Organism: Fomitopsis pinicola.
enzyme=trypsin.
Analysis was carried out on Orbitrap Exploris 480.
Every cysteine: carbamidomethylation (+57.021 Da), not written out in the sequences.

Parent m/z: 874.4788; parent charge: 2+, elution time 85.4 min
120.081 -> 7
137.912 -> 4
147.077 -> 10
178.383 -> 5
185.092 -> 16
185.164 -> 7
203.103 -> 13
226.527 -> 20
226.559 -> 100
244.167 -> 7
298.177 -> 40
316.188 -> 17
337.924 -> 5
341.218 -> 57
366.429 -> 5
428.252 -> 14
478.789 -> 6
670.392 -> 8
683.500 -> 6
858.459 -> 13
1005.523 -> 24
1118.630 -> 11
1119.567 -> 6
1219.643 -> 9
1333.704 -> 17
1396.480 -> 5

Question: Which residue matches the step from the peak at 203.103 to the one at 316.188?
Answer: The difference is 113.085, which corresponds to leucine or isoleucine (L/I), residue mass 113.084.

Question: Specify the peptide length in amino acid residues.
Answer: 16 amino acid residues.

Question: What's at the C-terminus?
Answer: Lysine, i.e. K.

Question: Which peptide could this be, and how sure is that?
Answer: TTLVNTLFSTELSPPK
Probability: 0.99

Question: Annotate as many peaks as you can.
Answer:
y2: 244.167
y3: 341.218
y4: 428.252
y8: 858.459
y9: 1005.523
y10: 1118.630
y11: 1219.643
y12: 1333.704
b2: 203.103
b3: 316.188
b2-H2O: 185.092
b3-H2O: 298.177
imm F: 120.081

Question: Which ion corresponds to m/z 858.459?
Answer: Peak at m/z 858.459, assigned y8: the last 8 residues (STELSPPK), charge 1+.

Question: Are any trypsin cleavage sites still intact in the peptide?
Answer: Count: 0.